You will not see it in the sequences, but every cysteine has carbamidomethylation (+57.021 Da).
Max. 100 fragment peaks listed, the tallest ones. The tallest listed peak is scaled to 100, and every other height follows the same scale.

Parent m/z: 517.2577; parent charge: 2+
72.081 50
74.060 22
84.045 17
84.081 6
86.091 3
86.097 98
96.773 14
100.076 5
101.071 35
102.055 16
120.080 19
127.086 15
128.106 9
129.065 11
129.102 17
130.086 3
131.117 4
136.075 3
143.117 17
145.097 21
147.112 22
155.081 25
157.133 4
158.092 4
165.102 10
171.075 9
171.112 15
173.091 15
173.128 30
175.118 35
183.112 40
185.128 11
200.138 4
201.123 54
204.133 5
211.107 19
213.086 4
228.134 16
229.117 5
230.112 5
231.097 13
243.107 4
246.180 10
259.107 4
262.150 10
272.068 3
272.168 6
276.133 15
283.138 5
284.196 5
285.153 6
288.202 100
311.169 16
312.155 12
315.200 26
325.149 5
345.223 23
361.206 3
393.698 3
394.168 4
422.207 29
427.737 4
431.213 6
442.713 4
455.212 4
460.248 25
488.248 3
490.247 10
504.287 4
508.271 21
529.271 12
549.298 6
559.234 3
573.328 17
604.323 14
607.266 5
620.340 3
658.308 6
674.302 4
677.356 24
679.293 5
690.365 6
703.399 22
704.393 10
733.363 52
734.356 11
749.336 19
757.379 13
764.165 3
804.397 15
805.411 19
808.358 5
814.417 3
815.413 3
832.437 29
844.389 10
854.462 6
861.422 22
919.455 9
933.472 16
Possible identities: {"ATQCLDGIR": 0.99}
Modified residues: only the fixed ones | Chemical formula: C41H72N14O15S | Calculated mass: 1032.5022 Da | Precursor mass error: -1.3 ppm | Share of listed intensity explained: 38% | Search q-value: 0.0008 | Neutral mass: 1032.501 Da | Residues the ladder does not order: A1-T2
Peak identities: 288.202 (y2) | 86.097 (Imm-L/I) | 733.363 (y6) | 101.071 (Imm-Q) | 175.118 (y1) | 422.207 (y7-H2O++) | 460.248 (y4) | 155.081 (b2-H2O) | 345.223 (y3) | 861.422 (y7) | 74.060 (Imm-T) | 145.097 (a2) | 84.045 (Imm-Q-NH3) | 573.328 (y5) | 173.091 (b2) | 844.389 (y7-NH3) | 431.213 (y7++) | 283.138 (b3-H2O) | 158.092 (y1-NH3)

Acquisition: Conditions of this sample: organism: Synechococcus; treatment: cyanophage infection. The protease here was trypsin. Note that the data were acquired on Q Exactive with HCD fragmentation.